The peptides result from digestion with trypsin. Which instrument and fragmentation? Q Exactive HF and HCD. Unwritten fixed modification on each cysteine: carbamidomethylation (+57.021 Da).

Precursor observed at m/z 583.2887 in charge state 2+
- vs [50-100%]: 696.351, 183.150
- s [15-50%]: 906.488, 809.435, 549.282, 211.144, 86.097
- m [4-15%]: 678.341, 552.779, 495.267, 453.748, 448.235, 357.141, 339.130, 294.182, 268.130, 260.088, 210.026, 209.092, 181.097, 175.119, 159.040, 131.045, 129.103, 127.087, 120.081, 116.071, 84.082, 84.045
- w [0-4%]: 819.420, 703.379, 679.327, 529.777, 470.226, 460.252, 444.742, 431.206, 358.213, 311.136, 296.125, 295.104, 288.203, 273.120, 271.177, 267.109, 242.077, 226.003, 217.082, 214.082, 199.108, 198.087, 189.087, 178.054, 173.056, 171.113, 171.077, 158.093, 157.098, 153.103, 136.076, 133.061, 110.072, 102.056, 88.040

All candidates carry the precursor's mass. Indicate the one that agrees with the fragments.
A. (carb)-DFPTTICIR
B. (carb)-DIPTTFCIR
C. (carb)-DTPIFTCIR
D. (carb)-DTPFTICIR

(carb)-DTPIFTCIR, option C. Number of matched b and y ions: 4 for A, 6 for B, 12 for C and 9 for D.

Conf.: 90%
Labelled peaks: 86.10 [imm L/I]; 88.04 [imm D]; 120.08 [imm F]; 131.05 [a1+]; 158.09 [y1-NH3+]; 159.04 [b1+]; 171.11 [int TP-CO]; 175.12 [y1+]; 181.10 [int TP-H2O]; 183.15 [int PI-CO]; 199.11 [int TP]; 211.14 [int PI]; 242.08 [b2-H2O+]; 260.09 [b2+]; 271.18 [y2-NH3+]; 288.20 [y2+]; 339.13 [b3-H2O+]; 357.14 [b3+]; 358.21 [int PIF]; 431.21 [y3-NH3+]; 444.74 [y7-H2O++]; 448.24 [y3+]; 453.75 [y7++]; 470.23 [b4+]; 495.27 [y8-H2O++]; 549.28 [y4+]; 678.34 [y5-H2O+]; 679.33 [y5-NH3+]; 696.35 [y5+]; 809.44 [y6+]; 906.49 [y7+]